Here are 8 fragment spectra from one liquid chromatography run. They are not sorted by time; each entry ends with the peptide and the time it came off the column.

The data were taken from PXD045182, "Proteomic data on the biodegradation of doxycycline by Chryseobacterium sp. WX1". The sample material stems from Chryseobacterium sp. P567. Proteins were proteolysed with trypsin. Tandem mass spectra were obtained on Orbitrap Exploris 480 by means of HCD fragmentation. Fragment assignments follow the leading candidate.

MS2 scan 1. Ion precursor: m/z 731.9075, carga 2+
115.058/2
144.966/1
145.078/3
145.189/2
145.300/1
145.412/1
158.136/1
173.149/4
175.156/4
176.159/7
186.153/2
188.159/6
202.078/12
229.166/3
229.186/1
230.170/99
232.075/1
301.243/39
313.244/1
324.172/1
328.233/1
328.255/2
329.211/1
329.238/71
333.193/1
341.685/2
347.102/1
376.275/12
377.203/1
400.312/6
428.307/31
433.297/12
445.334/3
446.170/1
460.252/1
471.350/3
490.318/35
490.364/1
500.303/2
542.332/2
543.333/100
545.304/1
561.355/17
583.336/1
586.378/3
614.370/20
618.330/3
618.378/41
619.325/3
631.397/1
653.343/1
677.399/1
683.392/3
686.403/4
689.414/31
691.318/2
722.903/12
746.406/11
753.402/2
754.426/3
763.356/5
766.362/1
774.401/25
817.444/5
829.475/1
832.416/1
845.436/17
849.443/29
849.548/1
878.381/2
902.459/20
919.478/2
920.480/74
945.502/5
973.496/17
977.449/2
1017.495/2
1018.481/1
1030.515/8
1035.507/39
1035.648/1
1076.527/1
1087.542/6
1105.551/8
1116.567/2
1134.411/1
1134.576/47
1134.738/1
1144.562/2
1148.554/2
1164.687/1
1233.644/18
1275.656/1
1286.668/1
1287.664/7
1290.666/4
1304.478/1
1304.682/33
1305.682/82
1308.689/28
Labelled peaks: 376.275 -> y1 +K[TMT6plex] | 433.297 -> y2 +G | 490.318 -> y3 +G | 561.355 -> y4 +A | 618.378 -> y5 +G | 689.414 -> y6 +A | 849.443 -> y7 +C[Carbamidomethyl] | 920.480 -> y8 +A | 1035.507 -> y9 +D | 1134.576 -> y10 +V | 329.238 -> b1 +[TMT6plex]-V | 428.307 -> b2 +V | 543.333 -> b3 +D | 614.370 -> b4 +A | 774.401 -> b5 +C[Carbamidomethyl] | 845.436 -> b6 +A | 902.459 -> b7 +G | 973.496 -> b8 +A | 1030.515 -> b9 +G | 1087.542 -> b10 +G | 832.416 -> y7-NH3 | 1017.495 -> y9-H2O | 1018.481 -> y9-NH3 | 1116.567 -> y10-H2O | 301.243 -> a1 | 400.312 -> a2 | 586.378 -> a4 | 746.406 -> a5 | 817.444 -> a6 | 945.502 -> a8 | 722.903 -> precursor-H2O^2 | 232.075 -> int(AC[Carbamidomethyl]) | 347.102 -> int(DAC[Carbamidomethyl]) | 446.170 -> int(VDAC[Carbamidomethyl]) | 230.170 -> whole tag
Top hit: [TMT6plex]-VVDAC[Carbamidomethyl]AGAGGK[TMT6plex]
Estimated confidence: confident, 99%
Could also be: -
tR = 19.8 min

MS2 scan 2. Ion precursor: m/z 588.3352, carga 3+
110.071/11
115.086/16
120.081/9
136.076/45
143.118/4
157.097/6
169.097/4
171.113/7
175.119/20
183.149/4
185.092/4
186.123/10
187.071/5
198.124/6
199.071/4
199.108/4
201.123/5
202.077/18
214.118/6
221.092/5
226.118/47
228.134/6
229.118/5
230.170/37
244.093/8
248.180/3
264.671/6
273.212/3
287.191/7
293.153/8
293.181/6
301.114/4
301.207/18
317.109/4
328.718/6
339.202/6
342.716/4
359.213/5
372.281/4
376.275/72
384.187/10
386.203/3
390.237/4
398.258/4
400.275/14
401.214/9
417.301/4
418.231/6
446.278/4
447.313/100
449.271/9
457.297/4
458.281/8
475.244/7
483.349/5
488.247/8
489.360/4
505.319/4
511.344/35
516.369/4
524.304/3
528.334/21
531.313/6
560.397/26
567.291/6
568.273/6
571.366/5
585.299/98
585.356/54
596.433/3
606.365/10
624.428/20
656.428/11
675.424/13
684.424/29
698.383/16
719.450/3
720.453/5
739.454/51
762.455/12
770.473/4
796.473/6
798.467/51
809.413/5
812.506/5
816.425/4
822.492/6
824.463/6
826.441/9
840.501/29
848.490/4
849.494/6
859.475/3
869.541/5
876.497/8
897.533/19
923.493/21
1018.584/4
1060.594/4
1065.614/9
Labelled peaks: 175.119 -> y1 +R | 401.214 -> y3 +PE | 488.247 -> y4 +S | 585.299 -> y5 +P | 293.153 -> y5^2 | 698.383 -> y6 +I | 826.441 -> y7 +Q | 923.493 -> y8 +P | 301.207 -> b1 +[TMT6plex]-A | 398.258 -> b2 +P | 511.344 -> b3 +I | 624.428 -> b4 +L | 739.454 -> b5 +D | 840.501 -> b6 +T | 1065.614 -> b8 +PQ | 384.187 -> y3-NH3 | 567.291 -> y5-H2O | 568.273 -> y5-NH3 | 809.413 -> y7-NH3 | 822.492 -> b6-H2O | 273.212 -> a1 | 483.349 -> a3 | 596.433 -> a4 | 812.506 -> a6 | 339.202 -> int(PQI) | 230.170 -> whole tag
Top hit: [TMT6plex]-APILDTPQIPSPER
Estimated confidence: confident, 99%
Could also be: -
tR = 33.5 min

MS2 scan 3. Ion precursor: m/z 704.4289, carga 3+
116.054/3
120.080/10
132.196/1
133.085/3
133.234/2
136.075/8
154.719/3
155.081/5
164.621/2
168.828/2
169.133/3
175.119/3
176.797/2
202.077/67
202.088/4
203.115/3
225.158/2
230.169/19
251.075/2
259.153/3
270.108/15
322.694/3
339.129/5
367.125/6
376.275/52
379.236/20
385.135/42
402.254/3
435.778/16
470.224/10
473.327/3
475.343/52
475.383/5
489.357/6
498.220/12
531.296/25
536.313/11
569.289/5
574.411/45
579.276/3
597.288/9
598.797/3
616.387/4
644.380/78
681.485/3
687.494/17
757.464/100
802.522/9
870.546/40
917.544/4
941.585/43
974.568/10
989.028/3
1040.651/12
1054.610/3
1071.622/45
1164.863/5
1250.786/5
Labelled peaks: 376.275 -> y1 +K[TMT6plex] | 475.343 -> y2 +V | 574.411 -> y3 +V | 687.494 -> y4 +I | 802.522 -> y5 +D | 917.544 -> y6 +D | 974.568 -> y7 +G | 1071.622 -> y8 +P | 536.313 -> y8^2 | 402.254 -> b2 +[TMT6plex]-TA | 531.296 -> b3 +E | 644.380 -> b4 +I | 757.464 -> b5 +I | 870.546 -> b6 +L | 941.585 -> b7 +A | 1040.651 -> b8 +V | 616.387 -> a4 | 155.081 -> int(PG) | 270.108 -> int(PGD) | 385.135 -> int(PGDD) | 498.220 -> int(PGDDI) | 597.288 -> int(PGDDIV) | 230.169 -> whole tag
Top hit: [TMT6plex]-TAEIILAVPGDDIVVK[TMT6plex]
Estimated confidence: confident, 99%
Could also be: -
tR = 42.7 min

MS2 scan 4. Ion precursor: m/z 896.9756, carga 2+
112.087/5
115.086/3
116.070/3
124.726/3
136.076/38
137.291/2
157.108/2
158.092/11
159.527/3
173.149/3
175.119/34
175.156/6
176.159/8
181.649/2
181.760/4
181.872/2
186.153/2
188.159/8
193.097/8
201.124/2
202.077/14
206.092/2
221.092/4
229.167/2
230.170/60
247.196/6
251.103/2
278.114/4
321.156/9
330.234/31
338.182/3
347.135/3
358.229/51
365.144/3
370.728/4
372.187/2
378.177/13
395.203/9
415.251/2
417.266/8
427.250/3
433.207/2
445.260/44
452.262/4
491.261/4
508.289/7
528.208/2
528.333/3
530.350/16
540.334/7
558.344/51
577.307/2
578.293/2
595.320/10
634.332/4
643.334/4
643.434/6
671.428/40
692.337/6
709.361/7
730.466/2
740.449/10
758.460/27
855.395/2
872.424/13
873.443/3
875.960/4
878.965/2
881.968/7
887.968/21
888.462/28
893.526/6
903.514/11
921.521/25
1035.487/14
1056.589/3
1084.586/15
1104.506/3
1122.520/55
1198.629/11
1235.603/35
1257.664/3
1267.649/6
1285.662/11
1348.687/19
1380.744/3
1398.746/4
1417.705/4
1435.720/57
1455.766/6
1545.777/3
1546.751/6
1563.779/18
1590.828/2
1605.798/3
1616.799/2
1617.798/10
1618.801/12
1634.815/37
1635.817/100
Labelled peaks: 175.119 -> y1 +R | 338.182 -> y2 +Y | 395.203 -> y3 +G | 508.289 -> y4 +L | 595.320 -> y5 +S | 709.361 -> y6 +N | 872.424 -> y7 +Y | 1035.487 -> y8 +Y | 1122.520 -> y9 +S | 1235.603 -> y10 +I | 1348.687 -> y11 +L | 1435.720 -> y12 +S | 358.229 -> b1 +[TMT6plex]-Q | 445.260 -> b2 +S | 558.344 -> b3 +L | 671.428 -> b4 +I | 758.460 -> b5 +S | 921.521 -> b6 +Y | 1084.586 -> b7 +Y | 1198.629 -> b8 +N | 1285.662 -> b9 +S | 1398.746 -> b10 +L | 1455.766 -> b11 +G | 157.108 -> y1-H2O | 158.092 -> y1-NH3 | 321.156 -> y2-NH3 | 378.177 -> y3-NH3 | 491.261 -> y4-NH3 | 577.307 -> y5-H2O | 578.293 -> y5-NH3 | 692.337 -> y6-NH3 | 855.395 -> y7-NH3 | 1104.506 -> y9-H2O | 1417.705 -> y12-H2O | 427.250 -> b2-H2O | 540.334 -> b3-H2O | 740.449 -> b5-H2O | 903.514 -> b6-H2O | 1267.649 -> b9-H2O | 1380.744 -> b10-H2O | 330.234 -> a1 | 417.266 -> a2 | 530.350 -> a3 | 643.434 -> a4 | 730.466 -> a5 | 893.526 -> a6 | 1056.589 -> a7 | 1257.664 -> a9 | 887.968 -> precursor-H2O^2 | 888.462 -> precursor-NH3^2 | 193.097 -> int(GY-CO) | 201.124 -> int(SL) | 221.092 -> int(GY) | 251.103 -> int(SY) | 278.114 -> int(YN) | 347.135 -> int(YNS-H2O) | 365.144 -> int(YNS) | 372.187 -> int(NSLG) | 528.208 -> int(SYYN) | 112.087 -> immonium R-NH3 | 136.076 -> immonium Y | 230.170 -> whole tag
Top hit: [TMT6plex]-QSLISYYNSLGYR
Estimated confidence: confident, 99%
Could also be: -
tR = 35.9 min

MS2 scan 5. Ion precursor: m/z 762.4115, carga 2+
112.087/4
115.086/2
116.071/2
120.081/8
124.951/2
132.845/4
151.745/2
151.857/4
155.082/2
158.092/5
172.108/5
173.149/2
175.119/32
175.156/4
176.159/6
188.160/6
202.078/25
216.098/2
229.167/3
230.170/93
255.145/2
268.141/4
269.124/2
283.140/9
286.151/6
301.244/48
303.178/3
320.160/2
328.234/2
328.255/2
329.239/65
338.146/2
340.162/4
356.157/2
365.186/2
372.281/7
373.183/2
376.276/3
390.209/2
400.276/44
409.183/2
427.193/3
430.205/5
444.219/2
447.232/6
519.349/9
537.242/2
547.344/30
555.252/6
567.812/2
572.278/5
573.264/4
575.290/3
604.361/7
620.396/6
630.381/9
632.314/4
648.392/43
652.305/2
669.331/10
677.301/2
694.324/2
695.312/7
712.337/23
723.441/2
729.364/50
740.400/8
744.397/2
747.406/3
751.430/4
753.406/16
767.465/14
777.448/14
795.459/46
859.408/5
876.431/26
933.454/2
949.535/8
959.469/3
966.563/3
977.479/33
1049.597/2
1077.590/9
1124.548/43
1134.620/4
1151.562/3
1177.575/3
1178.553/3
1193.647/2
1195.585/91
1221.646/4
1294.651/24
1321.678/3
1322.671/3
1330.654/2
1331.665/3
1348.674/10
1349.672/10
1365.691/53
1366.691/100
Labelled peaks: 175.119 -> y1 +R | 303.178 -> y2 +Q | 390.209 -> y3 +S | 447.232 -> y4 +G | 575.290 -> y5 +Q | 632.314 -> y6 +G | 729.364 -> y7 +P | 365.186 -> y7^2 | 876.431 -> y8 +F | 977.479 -> y9 +T | 1124.548 -> y10 +F | 1195.585 -> y11 +A | 329.239 -> b1 +[TMT6plex]-V | 400.276 -> b2 +A | 547.344 -> b3 +F | 648.392 -> b4 +T | 795.459 -> b5 +F | 949.535 -> b7 +PG | 1077.590 -> b8 +Q | 1134.620 -> b9 +G | 1221.646 -> b10 +S | 158.092 -> y1-NH3 | 286.151 -> y2-NH3 | 373.183 -> y3-NH3 | 430.205 -> y4-NH3 | 712.337 -> y7-NH3 | 859.408 -> y8-NH3 | 959.469 -> y9-H2O | 1177.575 -> y11-H2O | 1178.553 -> y11-NH3 | 630.381 -> b4-H2O | 777.448 -> b5-H2O | 301.244 -> a1 | 372.281 -> a2 | 519.349 -> a3 | 620.396 -> a4 | 767.465 -> a5 | 1049.597 -> a8 | 1193.647 -> a10 | 753.406 -> precursor-H2O^2 | 155.082 -> int(PG) | 216.098 -> int(SQ) | 283.140 -> int(PGQ) | 320.160 -> int(AFT) | 340.162 -> int(PGQG) | 427.193 -> int(PGQGS) | 555.252 -> int(PGQGSQ) | 112.087 -> immonium R-NH3 | 120.081 -> immonium F | 230.170 -> whole tag
Top hit: [TMT6plex]-VAFTFPGQGSQR
Estimated confidence: confident, 99%
Could also be: -
tR = 32.9 min

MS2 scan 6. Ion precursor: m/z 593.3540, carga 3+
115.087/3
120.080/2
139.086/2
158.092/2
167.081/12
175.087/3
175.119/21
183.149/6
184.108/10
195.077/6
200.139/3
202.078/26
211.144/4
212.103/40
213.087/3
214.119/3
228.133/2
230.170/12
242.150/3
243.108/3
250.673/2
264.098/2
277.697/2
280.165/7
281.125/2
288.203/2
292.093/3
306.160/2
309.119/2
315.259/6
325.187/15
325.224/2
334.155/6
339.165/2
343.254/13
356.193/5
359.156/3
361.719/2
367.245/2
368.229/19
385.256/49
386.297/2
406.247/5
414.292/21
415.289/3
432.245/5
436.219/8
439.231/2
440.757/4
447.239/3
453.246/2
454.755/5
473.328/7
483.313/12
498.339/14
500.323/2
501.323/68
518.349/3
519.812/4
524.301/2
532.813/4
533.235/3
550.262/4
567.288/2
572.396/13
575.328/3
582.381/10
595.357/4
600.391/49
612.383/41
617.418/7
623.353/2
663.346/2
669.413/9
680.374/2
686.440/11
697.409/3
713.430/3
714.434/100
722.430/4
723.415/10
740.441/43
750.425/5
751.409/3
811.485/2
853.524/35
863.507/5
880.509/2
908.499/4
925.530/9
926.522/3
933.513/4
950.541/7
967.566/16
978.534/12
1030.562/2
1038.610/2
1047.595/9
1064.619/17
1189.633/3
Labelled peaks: 175.119 -> y1 +R | 288.203 -> y2 +I | 385.256 -> y3 +P | 498.339 -> y4 +I | 612.383 -> y5 +N | 740.441 -> y6 +Q | 853.524 -> y7 +L | 967.566 -> y8 +N | 1064.619 -> y9 +P | 532.813 -> y9^2 | 343.254 -> b1 +[TMT6plex]-L | 414.292 -> b2 +A | 501.323 -> b3 +S | 600.391 -> b4 +V | 714.434 -> b5 +N | 811.485 -> b6 +P | 925.530 -> b7 +N | 1038.610 -> b8 +L | 158.092 -> y1-NH3 | 367.245 -> y3-H2O | 368.229 -> y3-NH3 | 595.357 -> y5-NH3 | 723.415 -> y6-NH3 | 950.541 -> y8-NH3 | 1047.595 -> y9-NH3 | 524.301 -> y9-NH3^2 | 483.313 -> b3-H2O | 582.381 -> b4-H2O | 697.409 -> b5-NH3 | 908.499 -> b7-NH3 | 315.259 -> a1 | 386.297 -> a2 | 473.328 -> a3 | 572.396 -> a4 | 686.440 -> a5 | 183.149 -> int(IP-CO) | 184.108 -> int(NP-CO) | 200.139 -> int(NL-CO) | 211.144 -> int(IP) | 212.103 -> int(NP) | 214.119 -> int(VN) | 228.133 -> int(NL) | 242.150 -> int(LQ) | 243.108 -> int(QN) | 325.187 -> int(PNL) | 356.193 -> int(NLQ) | 439.231 -> int(NPNL) | 453.246 -> int(PNLQ) | 567.288 -> int(PNLQN) | 680.374 -> int(PNLQNI) | 230.170 -> whole tag
Top hit: [TMT6plex]-LASVNPNLQNIPIR
Estimated confidence: confident, 99%
Could also be: -
tR = 35.0 min

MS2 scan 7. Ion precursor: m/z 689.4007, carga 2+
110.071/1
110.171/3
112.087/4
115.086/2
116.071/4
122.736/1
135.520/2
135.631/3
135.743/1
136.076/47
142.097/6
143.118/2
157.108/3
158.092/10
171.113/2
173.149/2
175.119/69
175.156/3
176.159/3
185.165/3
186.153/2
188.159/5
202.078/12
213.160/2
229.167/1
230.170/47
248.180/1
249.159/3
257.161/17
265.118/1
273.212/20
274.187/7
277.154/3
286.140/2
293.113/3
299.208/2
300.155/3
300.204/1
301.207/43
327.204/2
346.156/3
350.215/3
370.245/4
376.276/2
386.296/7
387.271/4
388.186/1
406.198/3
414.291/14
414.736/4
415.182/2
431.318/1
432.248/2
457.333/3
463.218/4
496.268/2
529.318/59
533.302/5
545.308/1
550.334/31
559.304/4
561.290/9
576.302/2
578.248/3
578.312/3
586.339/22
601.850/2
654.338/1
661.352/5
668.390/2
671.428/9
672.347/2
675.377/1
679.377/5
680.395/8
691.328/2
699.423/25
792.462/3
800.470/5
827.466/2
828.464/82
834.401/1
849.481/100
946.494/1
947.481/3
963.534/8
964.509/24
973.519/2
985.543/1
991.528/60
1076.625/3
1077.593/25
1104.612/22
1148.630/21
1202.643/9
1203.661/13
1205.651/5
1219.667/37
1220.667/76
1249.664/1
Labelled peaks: 175.119 -> y1 +R | 274.187 -> y2 +V | 387.271 -> y3 +I | 550.334 -> y4 +Y | 679.377 -> y5 +E | 792.462 -> y6 +I | 849.481 -> y7 +G | 964.509 -> y8 +D | 1077.593 -> y9 +I | 301.207 -> b1 +[TMT6plex]-A | 414.291 -> b2 +I | 529.318 -> b3 +D | 586.339 -> b4 +G | 699.423 -> b5 +I | 828.464 -> b6 +E | 991.528 -> b7 +Y | 1104.612 -> b8 +I | 157.108 -> y1-H2O | 158.092 -> y1-NH3 | 257.161 -> y2-NH3 | 370.245 -> y3-NH3 | 946.494 -> y8-H2O | 947.481 -> y8-NH3 | 973.519 -> b7-H2O | 273.212 -> a1 | 386.296 -> a2 | 671.428 -> a5 | 800.470 -> a6 | 963.534 -> a7 | 1076.625 -> a8 | 680.395 -> precursor-H2O^2 | 143.118 -> int(GI-CO) | 171.113 -> int(GI) | 185.165 -> int(IV-CO) | 213.160 -> int(IV) | 249.159 -> int(YI-CO) | 265.118 -> int(EY-CO) | 277.154 -> int(YI) | 286.140 -> int(IDG) | 293.113 -> int(EY) | 300.155 -> int(GIE) | 388.186 -> int(IEY-H2O) | 406.198 -> int(IEY) | 415.182 -> int(DGIE) | 463.218 -> int(GIEY) | 112.087 -> immonium R-NH3 | 136.076 -> immonium Y | 230.170 -> whole tag
Top hit: [TMT6plex]-AIDGIEYIVR
Estimated confidence: confident, 99%
Could also be: -
tR = 35.9 min

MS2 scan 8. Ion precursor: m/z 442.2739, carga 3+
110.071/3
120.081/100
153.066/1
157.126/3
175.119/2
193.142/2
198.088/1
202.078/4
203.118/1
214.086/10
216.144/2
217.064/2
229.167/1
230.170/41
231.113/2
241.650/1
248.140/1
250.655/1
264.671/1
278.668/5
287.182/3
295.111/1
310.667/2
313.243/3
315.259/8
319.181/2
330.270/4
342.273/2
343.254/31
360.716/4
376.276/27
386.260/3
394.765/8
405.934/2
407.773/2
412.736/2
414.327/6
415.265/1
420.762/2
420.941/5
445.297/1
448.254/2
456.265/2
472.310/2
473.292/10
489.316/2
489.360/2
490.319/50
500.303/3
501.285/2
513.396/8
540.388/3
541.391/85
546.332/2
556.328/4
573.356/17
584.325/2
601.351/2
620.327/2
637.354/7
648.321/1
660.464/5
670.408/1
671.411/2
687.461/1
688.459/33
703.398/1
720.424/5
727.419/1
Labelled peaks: 376.276 -> y1 +K[TMT6plex] | 490.319 -> y2 +N | 637.354 -> y3 +M[Oxidation] | 319.181 -> y3^2 | 343.254 -> b1 +[TMT6plex]-I | 541.391 -> b3 +VV | 688.459 -> b4 +F | 472.310 -> y2-H2O | 473.292 -> y2-NH3 | 573.356 -> y3-CH4SO | 620.327 -> y3-NH3 | 287.182 -> y3-CH4SO^2 | 310.667 -> y3-NH3^2 | 720.424 -> y4-CH4SO | 315.259 -> a1 | 414.327 -> a2 | 513.396 -> a3 | 660.464 -> a4 | 420.941 -> precursor-CH4SO^3 | 295.111 -> int(FM[Oxidation]) | 120.081 -> immonium F | 230.170 -> whole tag
Top hit: [TMT6plex]-IVVFM[Oxidation]NK[TMT6plex]
Estimated confidence: probable, 90%
Could also be: -
tR = 33.0 min